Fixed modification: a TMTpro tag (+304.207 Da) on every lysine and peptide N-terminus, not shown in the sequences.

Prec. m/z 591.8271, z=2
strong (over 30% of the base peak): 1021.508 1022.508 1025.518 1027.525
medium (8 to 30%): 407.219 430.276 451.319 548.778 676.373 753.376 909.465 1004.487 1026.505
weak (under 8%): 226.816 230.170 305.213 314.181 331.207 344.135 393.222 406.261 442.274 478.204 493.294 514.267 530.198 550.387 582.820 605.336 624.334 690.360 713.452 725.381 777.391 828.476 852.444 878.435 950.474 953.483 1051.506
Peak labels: 331.207 -> y3+; 430.276 -> y4+; 690.360 -> y6+; 777.391 -> y7+; 406.261 -> b1+; 493.294 -> b2+; 624.334 -> b3+; 753.376 -> b4+; 852.444 -> b5+; 909.465 -> b6+; 314.181 -> y3-NH3+; 725.381 -> a4+; 582.820 -> precursor-H2O++; 305.213 -> intact tag
Proposed peptide: TSMEVGVR (confidence 0.99)
Modified residues: only the fixed ones | Monoisotopic mass: 1181.6399 Da | Matched intensity: 22% | Bond coverage: 6 of 7 | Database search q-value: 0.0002 | Order not fixed by the main ion series: V7-R8

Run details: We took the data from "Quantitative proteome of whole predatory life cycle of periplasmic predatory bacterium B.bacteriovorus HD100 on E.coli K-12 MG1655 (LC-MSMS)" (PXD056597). Organism of origin: Bdellovibrio bacteriovorus HD100. Conditions of this sample: strain: HD100 and K-12 MG1655; material: cell pellet; genotype: wild type; medium: Ca/HEPES buffer. The proteins underwent trypsin digestion. Instrument for these spectra: Orbitrap Fusion Lumos.